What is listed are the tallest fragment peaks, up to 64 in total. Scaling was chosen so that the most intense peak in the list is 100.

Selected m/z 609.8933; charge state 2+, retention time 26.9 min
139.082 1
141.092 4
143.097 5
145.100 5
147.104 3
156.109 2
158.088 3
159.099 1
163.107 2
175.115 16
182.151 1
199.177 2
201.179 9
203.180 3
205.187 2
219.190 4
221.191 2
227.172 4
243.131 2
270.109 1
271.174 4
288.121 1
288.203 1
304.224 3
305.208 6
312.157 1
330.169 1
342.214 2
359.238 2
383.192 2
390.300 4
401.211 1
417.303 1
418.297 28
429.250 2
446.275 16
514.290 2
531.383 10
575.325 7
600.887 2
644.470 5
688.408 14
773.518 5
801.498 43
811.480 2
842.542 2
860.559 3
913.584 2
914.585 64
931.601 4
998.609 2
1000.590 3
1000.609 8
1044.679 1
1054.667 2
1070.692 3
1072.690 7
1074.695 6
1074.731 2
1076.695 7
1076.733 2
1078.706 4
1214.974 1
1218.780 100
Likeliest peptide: [iTRAQ8plex]-ILLESALR
Estimated confidence: tentative
Close rivals: [iTRAQ8plex]-ILLESAIR (tentative)
The sequence fits with Ile and with Leu.
Neutral mass: 1217.772 Da
Peaks accounted for under the best match:
int(ESA-H2O): 270.11
y2-NH3+: 271.17
int(ESA): 288.12
y2+: 288.20
int(LES-H2O): 312.16
int(LES): 330.17
y3-NH3+: 342.21
y3+: 359.24
a1+: 390.30
b1+: 418.30
y4-NH3+: 429.25
y4+: 446.28
b2+: 531.38
y5+: 575.33
prec-H2O++: 600.89
b3+: 644.47
y6+: 688.41
b4+: 773.52
y7+: 801.50
b5-H2O+: 842.54
b5+: 860.56
b6-H2O+: 913.58
b6+: 931.60
b7+: 1044.68
prec+: 1218.78

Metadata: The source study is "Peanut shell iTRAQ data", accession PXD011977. Sample from Arachis hypogaea. The enzyme used for digestion was trypsin. The instrument was TripleTOF 5600.